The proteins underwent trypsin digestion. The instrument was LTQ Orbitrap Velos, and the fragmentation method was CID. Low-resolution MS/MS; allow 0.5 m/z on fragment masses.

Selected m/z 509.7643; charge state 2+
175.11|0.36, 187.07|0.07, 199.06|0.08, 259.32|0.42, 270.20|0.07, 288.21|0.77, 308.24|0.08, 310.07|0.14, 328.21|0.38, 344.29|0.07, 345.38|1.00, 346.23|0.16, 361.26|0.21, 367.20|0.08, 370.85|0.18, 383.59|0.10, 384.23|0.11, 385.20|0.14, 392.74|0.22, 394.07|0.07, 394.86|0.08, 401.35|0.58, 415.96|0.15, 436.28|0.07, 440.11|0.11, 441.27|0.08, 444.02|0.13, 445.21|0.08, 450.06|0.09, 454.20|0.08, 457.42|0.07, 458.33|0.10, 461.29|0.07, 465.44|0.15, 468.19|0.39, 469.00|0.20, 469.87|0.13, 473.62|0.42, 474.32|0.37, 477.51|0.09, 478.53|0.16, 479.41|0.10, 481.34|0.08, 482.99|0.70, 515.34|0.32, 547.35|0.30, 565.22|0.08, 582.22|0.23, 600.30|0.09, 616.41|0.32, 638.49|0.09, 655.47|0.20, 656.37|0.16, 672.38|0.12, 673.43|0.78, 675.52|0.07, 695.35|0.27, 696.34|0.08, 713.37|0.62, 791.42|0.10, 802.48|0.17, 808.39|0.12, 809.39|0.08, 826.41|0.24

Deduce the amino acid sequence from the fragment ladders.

The precursor is at m/z 509.7643, its charge is 2+, and its neutral mass is 1017.514 Da.

y series from the C-terminal end, starting value H2O + H+ (19.018):
y1 175.11: +156.09 = R
y2 288.21: +113.10 = L/I
y3 401.35: +113.14 = L/I
y4 515.34: +113.99 = N
y5 616.41: +101.07 = T
y6 673.43: +57.02 = G
y7 802.48: +129.05 = E
Step from the last y ion to MH+: 216.04 = a gap that fits D + T, or E + S (order open)

Result: <gap 216.04>EGTNLLR, incomplete where a mass is shown. Mass does not tell L from I, so L stands for either.

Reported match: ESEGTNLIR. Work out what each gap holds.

ES weighs 216.075, for the gap of 216.04.
The peptide's calculated mass is 1017.509 Da.

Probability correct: 99%
Peak annotations: 175.11 y_1, 199.06 b_2-H2O, 270.20 y_2-H2O, 288.21 y_2, 328.21 b_3-H2O or y_6-H2O++, 385.20 b_4-H2O, 401.35 y_3, 436.28 y_8-H2O++, 515.34 y_4, 600.30 b_6-H2O, 616.41 y_5, 673.43 y_6, 713.37 b_7-H2O, 802.48 y_7, 826.41 b_8-H2O